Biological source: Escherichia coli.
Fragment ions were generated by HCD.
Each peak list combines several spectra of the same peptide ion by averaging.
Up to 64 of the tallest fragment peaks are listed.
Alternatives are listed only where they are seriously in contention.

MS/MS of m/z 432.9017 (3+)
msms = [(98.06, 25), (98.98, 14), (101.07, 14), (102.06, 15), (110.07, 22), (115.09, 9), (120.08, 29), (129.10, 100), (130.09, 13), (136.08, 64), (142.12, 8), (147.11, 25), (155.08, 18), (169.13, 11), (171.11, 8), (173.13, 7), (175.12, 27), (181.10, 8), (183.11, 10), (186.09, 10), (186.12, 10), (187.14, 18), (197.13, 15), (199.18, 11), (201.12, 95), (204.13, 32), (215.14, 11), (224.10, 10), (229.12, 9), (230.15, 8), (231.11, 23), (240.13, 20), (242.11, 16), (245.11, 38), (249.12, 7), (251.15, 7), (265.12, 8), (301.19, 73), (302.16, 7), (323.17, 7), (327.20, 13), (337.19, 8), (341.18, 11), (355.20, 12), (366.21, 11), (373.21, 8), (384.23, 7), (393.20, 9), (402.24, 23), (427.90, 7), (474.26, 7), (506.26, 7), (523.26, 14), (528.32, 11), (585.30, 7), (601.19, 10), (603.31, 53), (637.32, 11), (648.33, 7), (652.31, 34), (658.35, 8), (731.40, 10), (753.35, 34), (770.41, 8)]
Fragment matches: 147.11 [y1 +K], 204.13 [y2 +G], 301.19 [y3 +P], 402.24 [y4 +T], 197.13 [b2 +VP], 341.18 [b4 +GS], 129.10 [y1-H2O], 130.09 [y1-NH3], 186.12 [y2-H2O], 323.17 [b4-H2O], 169.13 [a2], 101.07 [imm Q]
Peptide: VPGSIGQ[Methyl]NQTPGK (prob. 99%)
Modifications: methylation on Q7
Molecular formula: C55H93N17O19
Backbone bonds with an ion: 6 of 12
Source protein: Large ribosomal subunit protein uL3 (rplC, P60438)